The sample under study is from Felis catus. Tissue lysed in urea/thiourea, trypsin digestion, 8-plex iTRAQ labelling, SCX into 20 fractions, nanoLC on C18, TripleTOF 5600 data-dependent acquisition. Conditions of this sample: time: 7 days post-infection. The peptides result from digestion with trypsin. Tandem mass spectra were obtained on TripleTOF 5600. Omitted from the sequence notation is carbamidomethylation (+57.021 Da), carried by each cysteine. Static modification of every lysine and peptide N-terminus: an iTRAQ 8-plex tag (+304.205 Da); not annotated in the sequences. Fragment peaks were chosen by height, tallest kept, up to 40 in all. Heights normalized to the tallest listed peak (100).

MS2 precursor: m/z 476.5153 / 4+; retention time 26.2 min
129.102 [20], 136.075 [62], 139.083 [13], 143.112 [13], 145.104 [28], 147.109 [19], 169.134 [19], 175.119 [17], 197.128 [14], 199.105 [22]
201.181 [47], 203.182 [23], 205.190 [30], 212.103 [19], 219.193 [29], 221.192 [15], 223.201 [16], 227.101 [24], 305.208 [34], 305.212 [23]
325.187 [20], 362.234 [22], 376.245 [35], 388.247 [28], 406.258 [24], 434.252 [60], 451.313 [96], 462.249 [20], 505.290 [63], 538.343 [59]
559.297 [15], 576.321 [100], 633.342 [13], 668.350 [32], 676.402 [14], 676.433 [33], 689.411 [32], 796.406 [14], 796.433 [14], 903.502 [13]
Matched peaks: 451.313 y1, 538.343 y2, 305.208 tag ion, 668.350 b3, 406.258 b1, 325.187 y3-H2O++, 796.406 b4, 796.433 y4
Peptide call: TFDQLTPEESK
Posterior probability: 0.90
Modified residues: only the fixed ones | Molecular formula: C70[13C]14H135N19[15N]2O28 | Theoretical neutral mass: 1902.0196 Da | Precursor error: +6.6 ppm | Intensity explained: 25% | Bond coverage: 6 of 10 | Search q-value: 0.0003 | From protein: Calumenin (CALU, A0ABI7WYV0) | Neutral mass: 1902.032 Da